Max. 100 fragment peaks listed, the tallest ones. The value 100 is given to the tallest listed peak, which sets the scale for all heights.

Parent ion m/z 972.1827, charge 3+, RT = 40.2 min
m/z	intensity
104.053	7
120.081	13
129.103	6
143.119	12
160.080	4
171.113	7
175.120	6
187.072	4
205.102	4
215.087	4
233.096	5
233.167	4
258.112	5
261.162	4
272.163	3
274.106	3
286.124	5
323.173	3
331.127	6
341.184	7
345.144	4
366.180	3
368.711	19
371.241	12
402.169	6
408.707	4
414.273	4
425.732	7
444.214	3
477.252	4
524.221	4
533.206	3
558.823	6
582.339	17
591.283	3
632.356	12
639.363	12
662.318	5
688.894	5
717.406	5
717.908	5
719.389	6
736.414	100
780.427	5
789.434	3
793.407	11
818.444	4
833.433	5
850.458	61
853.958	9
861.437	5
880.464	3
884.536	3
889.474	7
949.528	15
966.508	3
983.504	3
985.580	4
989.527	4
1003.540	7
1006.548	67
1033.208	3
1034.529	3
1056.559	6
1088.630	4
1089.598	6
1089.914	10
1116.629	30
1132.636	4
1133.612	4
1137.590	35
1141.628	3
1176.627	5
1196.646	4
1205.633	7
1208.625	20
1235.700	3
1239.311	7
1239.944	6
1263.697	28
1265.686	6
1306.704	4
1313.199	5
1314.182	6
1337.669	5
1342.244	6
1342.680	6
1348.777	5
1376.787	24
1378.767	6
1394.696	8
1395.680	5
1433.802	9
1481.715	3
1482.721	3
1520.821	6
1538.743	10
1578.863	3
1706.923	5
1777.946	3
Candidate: MTAGYIRPLIFIGSGEAMGVNPGPNPVR
Certainty: very high, 99%
Modified residues: none
Molecular formula: C130H208N36O36S2
Calculated monoisotopic mass: 2913.4993 Da
Share of listed intensity explained: 78%
Bonds covered: 20 of 27
Measured neutral mass: 2913.526 Da
Residues the ladder does not order: M1-T2, A3-Y5, I6-R7, P8-L9, P24-N25, P26-V27
Marked peaks:
175.120: y1
371.241: y3
582.339: y5
639.363: y6
736.414: y7
368.711: y7²⁺
850.458: y8
425.732: y8²⁺
949.528: y9
1006.548: y10
1137.590: y11
1208.625: y12
1337.669: y13
1394.696: y14
1481.715: y15
1538.743: y16
233.096: b2
524.221: b5
793.407: b7
1003.540: b9
1116.629: b10
558.823: b10²⁺
1263.697: b11
632.356: b11²⁺
1376.787: b12
688.894: b12²⁺
1433.802: b13
717.406: b13²⁺
789.434: b15²⁺
853.958: b16²⁺
1777.946: b17
889.474: b17²⁺
983.504: b19²⁺
719.389: y7-NH3
833.433: y8-NH3
989.527: y10-NH3
215.087: b2-H2O
286.124: b3-H2O
780.427: b15-H2O²⁺
880.464: b17-H2O²⁺
205.102: a2
1088.630: a10
1235.700: a11
966.508: precursor-NH3³⁺
143.119: int(IG-CO)
171.113: int(IG)
187.072: int(GE)
233.167: int(IF-CO)
258.112: int(GEA)
261.162: int(IF)
274.106: int(SGE)
331.127: int(GSGE)
345.144: int(SGEA)
366.180: int(NPGP)
104.053: imm. M
120.081: imm. F
717.908: b13²⁺+i
1482.721: y15+i

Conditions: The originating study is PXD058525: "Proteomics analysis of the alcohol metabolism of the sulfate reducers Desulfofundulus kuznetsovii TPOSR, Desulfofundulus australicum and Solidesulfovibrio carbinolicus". Recorded for this sample: material: cells; genotype: wild type; treatment: electron donor: methanol; dose: 20 mM; medium: sulfate basal medium with cobalt and vitamin B12; time: mid-exponential phase. Digestion was done with trypsin. How were the spectra acquired? On Orbitrap Exploris 480, using HCD.